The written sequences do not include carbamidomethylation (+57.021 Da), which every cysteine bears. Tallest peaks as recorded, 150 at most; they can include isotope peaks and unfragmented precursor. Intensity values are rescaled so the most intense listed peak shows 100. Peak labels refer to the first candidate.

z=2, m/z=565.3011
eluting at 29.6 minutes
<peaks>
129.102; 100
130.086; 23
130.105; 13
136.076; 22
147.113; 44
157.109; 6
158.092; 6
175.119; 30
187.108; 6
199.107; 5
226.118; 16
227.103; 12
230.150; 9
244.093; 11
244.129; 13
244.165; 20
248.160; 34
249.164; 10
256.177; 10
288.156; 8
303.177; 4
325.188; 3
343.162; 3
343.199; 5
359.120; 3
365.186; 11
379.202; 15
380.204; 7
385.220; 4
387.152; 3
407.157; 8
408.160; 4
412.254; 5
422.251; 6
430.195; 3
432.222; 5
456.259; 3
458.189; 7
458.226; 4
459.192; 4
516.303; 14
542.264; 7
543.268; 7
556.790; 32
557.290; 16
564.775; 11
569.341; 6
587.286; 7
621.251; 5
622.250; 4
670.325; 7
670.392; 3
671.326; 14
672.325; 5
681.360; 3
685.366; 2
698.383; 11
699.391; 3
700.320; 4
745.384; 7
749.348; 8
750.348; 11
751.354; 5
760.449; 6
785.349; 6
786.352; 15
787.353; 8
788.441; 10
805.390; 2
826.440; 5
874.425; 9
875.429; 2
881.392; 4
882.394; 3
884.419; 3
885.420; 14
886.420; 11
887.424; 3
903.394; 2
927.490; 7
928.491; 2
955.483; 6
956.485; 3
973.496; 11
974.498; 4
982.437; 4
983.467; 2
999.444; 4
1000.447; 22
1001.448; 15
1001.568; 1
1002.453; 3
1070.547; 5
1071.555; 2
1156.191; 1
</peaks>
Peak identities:
556.790 → precursor-NH3++
175.119 → y1
557.290 → precursor-NH3++ M+1
698.383 → b6
973.496 → y8
256.177 → b2
874.425 → y7
745.384 → y6
927.490 → a8
569.341 → b5
158.092 → y1-NH3
157.109 → y1-H2O
955.483 → b8
432.222 → y3
826.440 → b7
385.220 → b3
974.498 → y8 M+1
670.392 → a6
456.259 → b4
956.485 → b8 M+1
681.360 → b6-NH3
699.391 → b6 M+1
928.491 → a8 M+1
875.429 → y7 M+1
Putative peptide: RVEALEQER
Confidence in the match: secure
PTMs: none
Molecular formula: C46H80N16O17
Calculated monoisotopic mass: 1128.5887 Da
Share of listed intensity explained: 22%
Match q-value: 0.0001
Measured neutral mass: 1128.588 Da
Another precursor seems to contribute: KDVDGAYMTK (2+, m/z 564.27): y1 147.113, b2 244.129, y2 248.160, b3 343.199, y3 379.202, b4 458.226, y4 542.264, y6 670.325, b7 749.348, y7 785.349, y8 884.419, y9 999.444

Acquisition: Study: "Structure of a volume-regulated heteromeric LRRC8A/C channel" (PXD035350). The study covers Homo sapiens and Mus musculus. The sample was digested using trypsin. The instrument was Orbitrap Exploris 480.